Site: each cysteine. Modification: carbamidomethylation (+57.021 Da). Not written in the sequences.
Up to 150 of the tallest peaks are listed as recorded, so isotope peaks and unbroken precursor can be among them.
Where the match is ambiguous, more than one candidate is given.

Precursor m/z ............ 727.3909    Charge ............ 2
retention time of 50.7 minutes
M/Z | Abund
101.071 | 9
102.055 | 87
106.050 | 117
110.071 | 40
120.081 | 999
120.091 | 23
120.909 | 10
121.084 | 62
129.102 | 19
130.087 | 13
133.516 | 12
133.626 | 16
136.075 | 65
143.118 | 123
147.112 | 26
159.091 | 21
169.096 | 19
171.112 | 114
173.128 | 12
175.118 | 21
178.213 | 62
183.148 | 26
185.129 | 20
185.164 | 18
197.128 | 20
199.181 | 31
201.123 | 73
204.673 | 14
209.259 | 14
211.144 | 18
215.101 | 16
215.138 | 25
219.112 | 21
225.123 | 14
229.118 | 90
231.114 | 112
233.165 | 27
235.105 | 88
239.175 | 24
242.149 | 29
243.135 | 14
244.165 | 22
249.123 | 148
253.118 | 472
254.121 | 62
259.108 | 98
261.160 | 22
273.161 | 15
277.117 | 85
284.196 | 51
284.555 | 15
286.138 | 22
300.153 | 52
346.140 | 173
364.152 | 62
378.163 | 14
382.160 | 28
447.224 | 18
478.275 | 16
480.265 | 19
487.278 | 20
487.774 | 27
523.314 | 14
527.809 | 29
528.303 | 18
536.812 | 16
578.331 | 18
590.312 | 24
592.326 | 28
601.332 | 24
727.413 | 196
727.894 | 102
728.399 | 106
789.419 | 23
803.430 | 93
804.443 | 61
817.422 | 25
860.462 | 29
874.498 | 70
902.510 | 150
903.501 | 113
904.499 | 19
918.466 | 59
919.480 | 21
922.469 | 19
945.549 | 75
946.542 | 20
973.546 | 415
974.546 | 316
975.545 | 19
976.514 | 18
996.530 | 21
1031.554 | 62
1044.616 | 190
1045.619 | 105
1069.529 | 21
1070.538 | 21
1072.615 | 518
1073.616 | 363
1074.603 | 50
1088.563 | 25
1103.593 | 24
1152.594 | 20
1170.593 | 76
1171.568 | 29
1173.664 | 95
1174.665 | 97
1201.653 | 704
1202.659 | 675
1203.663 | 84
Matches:
  GLLTFRDVAVEFS, probability 0.99
Calculated mass: 1452.7613 Da; Share of listed intensity explained: 80%; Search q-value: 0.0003; Measured neutral mass: 1452.767 Da; Specificity: one end was not made by the enzyme; Stretches of unproven order: G1-L2, R6-D7
Peaks accounted for:
m/z 120.081: immonium F
m/z 1201.653: b11
m/z 1202.659: b11 isotope
m/z 1072.615: b10
m/z 253.118: y2
m/z 973.546: b9
m/z 1073.616: b10 isotope
m/z 974.546: b9 isotope
m/z 1044.616: a10
m/z 902.510: b8
m/z 249.123: int(TF)
m/z 143.118: a2
m/z 106.050: y1
m/z 171.112: b2
m/z 903.501: b8 isotope
m/z 231.114: int(TF-H2O)
m/z 1045.619: a10 isotope
m/z 259.108: int(EF-H2O)
m/z 1174.665: a11 isotope
m/z 1173.664: a11
m/z 803.430: b7
m/z 229.118: int(VE)
m/z 235.105: y2-H2O
m/z 102.055: immonium E
m/z 277.117: int(EF)
m/z 1203.663: b11 2nd isotope
m/z 1170.593: y10
m/z 945.549: a9
m/z 201.123: int(VE-CO)
m/z 254.121: y2 isotope
m/z 121.084: immonium F isotope
m/z 364.152: y3-H2O
m/z 804.443: b7 isotope
m/z 300.153: int(AVE)
m/z 284.196: b3
m/z 1074.603: b10 2nd isotope
m/z 527.809: b10-H2O++
m/z 382.160: y3
m/z 592.326: b11-H2O++
m/z 215.138: int(LT)
m/z 601.332: b11++
m/z 286.138: int(DVA)
m/z 1070.538: y9 isotope
m/z 1069.529: y9
m/z 487.278: b9++
m/z 946.542: a9 isotope
m/z 197.128: int(LT-H2O)
m/z 904.499: b8 2nd isotope
m/z 975.545: b9 2nd isotope
m/z 922.469: y8
m/z 528.303: b10-NH3++
m/z 447.224: int(AVEF)
m/z 478.275: b9-H2O++
m/z 536.812: b10++
m/z 215.101: int(DV)

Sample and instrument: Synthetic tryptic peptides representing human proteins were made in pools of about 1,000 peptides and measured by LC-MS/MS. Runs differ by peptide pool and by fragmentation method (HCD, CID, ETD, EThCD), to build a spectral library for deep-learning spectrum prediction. Experimental condition: run type: standard; material: synthetic tryptic peptide pool. Spectra from Orbitrap Fusion ETD, fragmentation method HCD. No biological sample was used; the peptides were synthesised.